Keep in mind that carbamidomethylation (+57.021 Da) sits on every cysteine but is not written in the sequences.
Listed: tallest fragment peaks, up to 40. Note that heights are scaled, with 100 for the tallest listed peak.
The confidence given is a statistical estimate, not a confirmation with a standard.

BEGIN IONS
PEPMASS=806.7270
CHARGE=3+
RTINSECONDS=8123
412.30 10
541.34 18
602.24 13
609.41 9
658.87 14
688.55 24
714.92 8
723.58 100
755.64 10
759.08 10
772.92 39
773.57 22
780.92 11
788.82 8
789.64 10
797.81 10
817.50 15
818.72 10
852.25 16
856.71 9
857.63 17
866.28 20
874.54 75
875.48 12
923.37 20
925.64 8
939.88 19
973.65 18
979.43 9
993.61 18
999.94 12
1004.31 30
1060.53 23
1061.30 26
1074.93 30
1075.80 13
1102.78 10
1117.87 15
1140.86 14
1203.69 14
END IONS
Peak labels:
- 412.30: y_3+ +LNR(+10)
- 541.34: y_4+ +E
- 688.55: y_5+ +F
- 817.50: y_6+ +E
- 874.54: y_7+ +G
- 973.65: y_8+ +V
- 1102.78: y_9+ +E
- 993.61: b_7+
- 1203.69: b_9+ +PL
- 658.87: b_10++ +I
- 723.58: b_11++ +E
- 772.92: b_12++ +V
- 866.28: b_14++ +GE
- 939.88: b_15++ +F
- 1004.31: b_16++ +E
- 1060.53: b_17++ +L
- 1117.87: b_18++ +N
- 875.48: y_7+ M+1
Possible peptides:
1. VWYHDEYPLIEVGEFELNR(+10), probability 0.99
Modifications: a heavy SILAC label on R19
Monoisotopic mass: 2417.1567 Da
Precursor error: +1.0 ppm
Bonds covered: 11 of 18
Order taken from the database: V1-Y7, P8-L9

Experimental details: Sample species: Staphylococcus aureus subsp. aureus str. Newman. The digesting enzyme was trypsin. Peptides were fragmented with CID. Fragment m/z values are accurate only to about 0.5.